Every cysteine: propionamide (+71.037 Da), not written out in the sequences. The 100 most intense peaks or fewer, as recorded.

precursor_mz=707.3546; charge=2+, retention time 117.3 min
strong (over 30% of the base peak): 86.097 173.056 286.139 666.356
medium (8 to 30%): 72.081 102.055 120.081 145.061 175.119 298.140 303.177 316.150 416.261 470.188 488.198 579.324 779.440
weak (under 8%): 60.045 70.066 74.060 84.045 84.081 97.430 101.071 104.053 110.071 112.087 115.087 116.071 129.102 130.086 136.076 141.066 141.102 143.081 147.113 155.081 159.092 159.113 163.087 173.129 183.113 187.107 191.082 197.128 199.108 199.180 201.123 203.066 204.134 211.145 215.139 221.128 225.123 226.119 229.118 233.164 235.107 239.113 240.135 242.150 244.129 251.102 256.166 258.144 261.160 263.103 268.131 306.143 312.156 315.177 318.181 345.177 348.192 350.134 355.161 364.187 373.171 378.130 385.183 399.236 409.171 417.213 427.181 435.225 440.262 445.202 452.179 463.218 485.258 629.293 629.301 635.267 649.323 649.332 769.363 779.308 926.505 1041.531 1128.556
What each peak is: y1 +R 175.119, y2 +Q 303.177, y3 +L 416.261, y4 +Y 579.324, y5 +S 666.356, y6 +I 779.440, y7 +F 926.505, y8 +D 1041.531, b1 +[+43.0058]-E 173.056, b2 +L 286.139, b3 +S 373.171, b4 +D 488.198, b5 +F 635.267, y3-NH3 399.236, y5-NH3 649.332, b2-H2O 268.131, b3-H2O 355.161, b4-H2O 470.188, a1 145.061, a2 258.144, a3 345.177, internal LS-CO 173.129, internal LS-H2O 183.113, internal LS 201.123, internal SD 203.066, internal FI-CO 233.164, internal DF-CO 235.107, internal LQ 242.150, internal SY 251.102, internal FI 261.160, internal DF 263.103, internal LSD-H2O 298.140, internal LSD 316.150, internal FIS 348.192, internal SDF 350.134, internal ISY 364.187, internal LSDF 463.218, Imm-S 60.045, Imm-E-H2O 84.045, Imm-L/I 86.097, Imm-Q 101.071, Imm-E 102.055, Imm-R-NH3 112.087, Imm-F 120.081, Imm-Y 136.076
Proposed peptide: [+43.0058]-ELSDFISYLQR, probability 90%
Modifications: carbamylation on the N-terminus
Calculated mass: 1412.6936 Da
Mass error: +0.7 ppm
Intensity explained: 82%
Bonds covered: 10 of 10
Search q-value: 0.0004
Protein: Protein disulfide-isomerase A3 (PDIA3, P30101)
Protein positions: 472-482
Organism: Homo sapiens
Order not shown by the fragments: none

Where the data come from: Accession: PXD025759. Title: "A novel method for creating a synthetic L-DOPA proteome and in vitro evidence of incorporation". Organism(s): Homo sapiens. Experimental condition: strain: SH-SY5Y; material: cell lysate tryptic digest (pooled, untreated cells); treatment: none (unconverted control digest); dose: none. Digestion enzyme: trypsin. Spectra from Q Exactive.